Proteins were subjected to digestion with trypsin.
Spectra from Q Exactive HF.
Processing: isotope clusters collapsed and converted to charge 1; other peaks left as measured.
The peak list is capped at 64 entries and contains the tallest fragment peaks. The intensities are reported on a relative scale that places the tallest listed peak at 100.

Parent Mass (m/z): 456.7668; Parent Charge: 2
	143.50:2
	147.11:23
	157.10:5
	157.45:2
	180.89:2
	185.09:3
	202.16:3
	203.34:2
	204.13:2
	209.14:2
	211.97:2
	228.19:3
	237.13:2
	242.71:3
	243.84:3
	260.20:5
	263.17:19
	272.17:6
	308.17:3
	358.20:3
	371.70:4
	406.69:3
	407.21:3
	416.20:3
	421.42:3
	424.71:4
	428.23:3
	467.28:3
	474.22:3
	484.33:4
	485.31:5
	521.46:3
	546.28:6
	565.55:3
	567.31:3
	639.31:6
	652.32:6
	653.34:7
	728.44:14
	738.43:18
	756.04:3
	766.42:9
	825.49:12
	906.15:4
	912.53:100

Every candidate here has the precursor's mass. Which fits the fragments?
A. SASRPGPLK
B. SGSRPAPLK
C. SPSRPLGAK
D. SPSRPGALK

Option: D; peptide: SPSRPGALK. Tally of matched b and y ions: 5 for A, 5 for B, 7 for C and 9 for D.

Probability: 99%
What each peak is:
147.11 → y_1
157.10 → a_2
185.09 → b_2
260.20 → y_2
428.23 → b_4
485.31 → y_5
653.34 → b_7
728.44 → y_7
738.43 → a_8
766.42 → b_8
825.49 → y_8
912.53 → precursor